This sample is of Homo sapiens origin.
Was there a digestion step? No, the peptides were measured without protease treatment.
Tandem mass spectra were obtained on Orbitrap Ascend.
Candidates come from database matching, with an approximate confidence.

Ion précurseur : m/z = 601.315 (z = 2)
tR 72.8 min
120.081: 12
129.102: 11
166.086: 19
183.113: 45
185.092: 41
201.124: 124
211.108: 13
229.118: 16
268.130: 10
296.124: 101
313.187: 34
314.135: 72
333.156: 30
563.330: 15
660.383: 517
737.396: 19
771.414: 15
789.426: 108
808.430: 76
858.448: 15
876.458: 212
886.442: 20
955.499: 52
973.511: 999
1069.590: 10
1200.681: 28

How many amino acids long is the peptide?
The peptide is 11 residues long.

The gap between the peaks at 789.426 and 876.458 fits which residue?
A difference of 87.032 is observed; it matches serine (S), residue mass 87.032.

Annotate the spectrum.
y1 166.086
y5 563.330
y6 660.383
y7 789.426
y8 876.458
y9 973.511
b2 229.118
y7-H2O 771.414
y8-H2O 858.448
y9-H2O 955.499
b2-H2O 211.108
a2 201.124
int(PS) 185.092
int(PSE-H2O) 296.124
int(PSE) 314.135
imm F 120.081

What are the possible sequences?
EVPSEPGRLAF
Certainty: 0.99
Lower-ranked matches: -

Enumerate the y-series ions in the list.
y1, y5, y6, y7, y8 and y9.

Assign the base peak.
m/z 973.511 is due to y9, that is, the last 9 residues (PSEPGRLAF), charge 1+.

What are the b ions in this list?
b2.

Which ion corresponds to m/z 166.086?
What appears at m/z 166.086 is y1, namely the last residue (F), charge 1+.